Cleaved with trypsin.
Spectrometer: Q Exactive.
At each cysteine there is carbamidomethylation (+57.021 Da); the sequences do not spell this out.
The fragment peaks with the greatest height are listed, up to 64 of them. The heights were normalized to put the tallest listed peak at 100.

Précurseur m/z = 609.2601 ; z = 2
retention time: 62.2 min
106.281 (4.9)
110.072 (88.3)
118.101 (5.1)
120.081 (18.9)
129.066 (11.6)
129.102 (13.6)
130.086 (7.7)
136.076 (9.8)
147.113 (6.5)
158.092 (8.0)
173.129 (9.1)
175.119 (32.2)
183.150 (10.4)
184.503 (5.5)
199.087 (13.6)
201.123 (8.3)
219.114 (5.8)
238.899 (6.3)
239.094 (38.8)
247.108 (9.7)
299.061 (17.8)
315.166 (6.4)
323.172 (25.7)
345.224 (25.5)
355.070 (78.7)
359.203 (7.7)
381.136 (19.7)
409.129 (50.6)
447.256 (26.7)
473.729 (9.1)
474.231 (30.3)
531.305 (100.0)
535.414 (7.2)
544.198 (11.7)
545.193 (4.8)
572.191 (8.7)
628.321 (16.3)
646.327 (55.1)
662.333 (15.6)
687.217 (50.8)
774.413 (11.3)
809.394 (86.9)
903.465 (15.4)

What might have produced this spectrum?
[Gln->pyro-Glu]-QCHYDWGLR
Certainty: firm, 99%
Alternatives: none in contention

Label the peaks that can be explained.
* 110.072 = imm H
* 136.076 = imm Y
* 158.092 = y1-NH3
* 175.119 = y1
* 345.224 = y3
* 381.136 = a3
* 409.129 = b3
* 473.729 = y7++
* 531.305 = y4
* 544.198 = a4
* 572.191 = b4
* 628.321 = y5-H2O
* 646.327 = y5
* 687.217 = b5
* 809.394 = y6

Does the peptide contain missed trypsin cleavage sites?
No missed cleavages.

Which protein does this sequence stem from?
Dynein-1, subspecies f (Dhc98D, Q9VAV5), residues 2543 to 2551.